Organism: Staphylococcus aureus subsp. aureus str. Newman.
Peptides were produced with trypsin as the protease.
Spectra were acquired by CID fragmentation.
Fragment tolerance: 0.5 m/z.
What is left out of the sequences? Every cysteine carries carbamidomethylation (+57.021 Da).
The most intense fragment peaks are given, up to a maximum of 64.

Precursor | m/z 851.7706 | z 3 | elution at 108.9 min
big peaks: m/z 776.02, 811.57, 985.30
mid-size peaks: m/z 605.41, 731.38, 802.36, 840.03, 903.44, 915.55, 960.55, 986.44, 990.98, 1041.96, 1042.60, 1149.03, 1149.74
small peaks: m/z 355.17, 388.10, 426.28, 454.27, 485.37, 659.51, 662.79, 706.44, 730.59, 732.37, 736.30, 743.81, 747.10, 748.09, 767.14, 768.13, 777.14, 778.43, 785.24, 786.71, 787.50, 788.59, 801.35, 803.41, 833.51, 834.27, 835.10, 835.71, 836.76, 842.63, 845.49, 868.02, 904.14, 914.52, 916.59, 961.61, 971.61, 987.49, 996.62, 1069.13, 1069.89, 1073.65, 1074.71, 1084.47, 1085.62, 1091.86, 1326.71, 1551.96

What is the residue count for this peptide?
Peptide length = 22 residues.

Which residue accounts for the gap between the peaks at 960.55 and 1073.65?
The match is leucine or isoleucine (L/I): gap 113.10, residue mass 113.08.

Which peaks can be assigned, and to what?
355.17 b3-17; 454.27 b4-17; 485.37 y12^3; 605.41 y10^2; 659.51 y5; 662.79 y11^2; 731.38 b6-17; 732.37 b6-17 13C; 776.02 y13^2; 788.59 y6 or b14-18^2; 801.35 b7-18; 802.36 b7-17 or y14-18^2; 811.57 y14^2; 845.49 y7; 868.02 y15^2; 903.44 y16^2; 914.52 b8-18; 915.55 b8-17; 916.59 b8-17 13C; 960.55 y8; 961.61 y8 13C; 985.30 y17^2; 1041.96 y18^2; 1073.65 y9; 1074.71 y9 13C; 1091.86 y19^2; 1149.03 y20^2; 1326.71 b12-18

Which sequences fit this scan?
QQDVNYALAPEDK[+8.0142]IDGEFTIIR[+10.0083]
Confidence: almost certain, 99%

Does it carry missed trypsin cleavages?
No.

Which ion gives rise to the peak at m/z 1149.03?
The peak at m/z 1149.03 is the ion y20^2, which here means the last 20 residues (DVNYALAPEDKIDGEFTIIR), charge 2+.